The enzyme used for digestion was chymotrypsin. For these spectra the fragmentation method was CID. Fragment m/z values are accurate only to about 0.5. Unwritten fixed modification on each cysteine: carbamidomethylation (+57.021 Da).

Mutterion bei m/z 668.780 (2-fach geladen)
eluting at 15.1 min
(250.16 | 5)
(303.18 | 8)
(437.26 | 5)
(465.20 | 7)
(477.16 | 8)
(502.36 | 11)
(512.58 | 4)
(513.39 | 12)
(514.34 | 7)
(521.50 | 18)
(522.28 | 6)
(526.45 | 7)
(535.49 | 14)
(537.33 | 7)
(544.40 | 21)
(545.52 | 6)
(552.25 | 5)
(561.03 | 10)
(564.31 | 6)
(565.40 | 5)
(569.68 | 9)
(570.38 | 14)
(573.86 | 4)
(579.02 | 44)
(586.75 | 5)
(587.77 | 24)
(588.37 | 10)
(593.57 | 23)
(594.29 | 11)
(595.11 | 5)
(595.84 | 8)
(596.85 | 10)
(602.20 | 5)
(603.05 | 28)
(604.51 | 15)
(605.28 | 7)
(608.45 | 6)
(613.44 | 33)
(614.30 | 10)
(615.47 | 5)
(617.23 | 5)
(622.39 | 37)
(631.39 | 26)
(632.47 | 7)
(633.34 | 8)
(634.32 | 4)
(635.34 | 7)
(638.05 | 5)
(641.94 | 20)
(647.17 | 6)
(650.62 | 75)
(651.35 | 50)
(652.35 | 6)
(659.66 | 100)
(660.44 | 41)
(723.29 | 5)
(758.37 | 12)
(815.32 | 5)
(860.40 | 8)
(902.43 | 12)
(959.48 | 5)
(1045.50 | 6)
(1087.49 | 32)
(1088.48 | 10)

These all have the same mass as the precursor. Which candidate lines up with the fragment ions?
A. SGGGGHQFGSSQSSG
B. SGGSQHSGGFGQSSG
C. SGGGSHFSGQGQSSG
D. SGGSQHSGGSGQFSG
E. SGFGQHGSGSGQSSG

The answer is E. b and y ions with a match: 9 for A, 8 for B, 8 for C, 4 for D and 17 for E.

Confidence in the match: 99%
Assigned peaks: y3 = 250.16; b5 = 477.16; y6 = 522.28; b12^2 = 544.40; b13^2 or y13-H2O^2 = 587.77; y13^2 = 596.85; b6 = 614.30; b6 iso1 = 615.47; b14^2 = 631.39; parent-H2O^2 = 659.66; y9 = 723.29; b8 = 758.37; b9 = 815.32; y10 = 860.40; b10 = 902.43; b11 = 959.48; y12 = 1045.50; b12 = 1087.49; b12 iso1 = 1088.48